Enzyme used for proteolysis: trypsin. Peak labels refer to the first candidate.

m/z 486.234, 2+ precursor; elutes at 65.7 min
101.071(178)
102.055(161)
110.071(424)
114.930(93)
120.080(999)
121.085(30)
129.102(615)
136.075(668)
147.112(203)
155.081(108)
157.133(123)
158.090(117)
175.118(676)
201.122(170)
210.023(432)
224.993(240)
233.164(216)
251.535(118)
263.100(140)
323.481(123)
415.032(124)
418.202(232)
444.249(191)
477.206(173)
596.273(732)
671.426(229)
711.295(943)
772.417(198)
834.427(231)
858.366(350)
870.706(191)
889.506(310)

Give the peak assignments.
175.118 = y1 +R | 711.295 = y6 | 858.366 = y7 +F | 596.273 = b5 | 158.090 = y1-NH3 | 233.164 = a2 | 263.100 = int(FD) | 120.080 = imm(F) | 136.075 = imm(Y) | 121.085 = imm(F) 13C

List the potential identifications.
IFDYGSNR, probability 0.95

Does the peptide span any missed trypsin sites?
None present.